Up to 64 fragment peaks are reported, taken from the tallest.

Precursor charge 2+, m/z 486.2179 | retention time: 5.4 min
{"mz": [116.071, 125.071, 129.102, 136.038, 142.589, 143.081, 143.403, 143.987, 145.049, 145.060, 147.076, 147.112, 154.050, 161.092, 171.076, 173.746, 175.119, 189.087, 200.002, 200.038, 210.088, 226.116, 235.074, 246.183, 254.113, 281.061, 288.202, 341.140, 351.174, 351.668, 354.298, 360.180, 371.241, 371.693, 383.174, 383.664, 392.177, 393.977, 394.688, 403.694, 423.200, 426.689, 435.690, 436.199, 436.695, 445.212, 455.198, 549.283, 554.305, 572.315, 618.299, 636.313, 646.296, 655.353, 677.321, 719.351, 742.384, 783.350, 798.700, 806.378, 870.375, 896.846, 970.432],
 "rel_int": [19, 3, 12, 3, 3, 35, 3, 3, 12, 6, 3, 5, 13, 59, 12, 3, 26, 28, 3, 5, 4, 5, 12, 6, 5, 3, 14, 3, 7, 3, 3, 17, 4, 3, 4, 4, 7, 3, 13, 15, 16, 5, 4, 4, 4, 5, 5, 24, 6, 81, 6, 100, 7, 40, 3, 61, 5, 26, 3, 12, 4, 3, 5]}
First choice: TSM(ox)SNM(ox)LR
Conf.: 99%
Alternative assignments: nothing close
Modifications: oxidation on M3 and oxidation on M6; Elemental formula: C36H66N12O15S2; Mass error: +0.0 ppm; Share of listed intensity explained: 62%; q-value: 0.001; From protein: Membrane protein (CD630_00300, Q18CB5); Protein positions: 42-49; Protein's organism: Clostridioides difficile; Observed mass: 970.421 Da; Order not fixed by the main ion series: N5-M6
Annotated peaks: 175.119: y1, 288.202: y2, 549.283: y4, 636.313: y5, 783.350: y6, 392.177: y6^2, 870.375: y7, 435.690: y7^2, 189.087: b2, 371.241: y3-CH4SO, 572.315: y5-CH4SO, 618.299: y5-H2O, 719.351: y6-CH4SO, 360.180: y6-CH4SO^2, 383.174: y6-H2O^2, 383.664: y6-NH3^2, 806.378: y7-CH4SO, 403.694: y7-CH4SO^2, 426.689: y7-H2O^2, 171.076: b2-H2O, 161.092: a2

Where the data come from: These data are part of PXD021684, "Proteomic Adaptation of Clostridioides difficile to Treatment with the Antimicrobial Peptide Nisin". Taxon: Clostridioides difficile 630. The study follows the proteome of Clostridioides difficile 630Δerm adapting to a sublethal dose of the antimicrobial peptide nisin. Cultures in three biological replicates were sampled before treatment and 90 and 180 min after nisin addition. Cytosolic and membrane-enriched fractions were analysed separately by gel-based LC-MS/MS. Proteolysis: trypsin. Peptide fragmentation: HCD.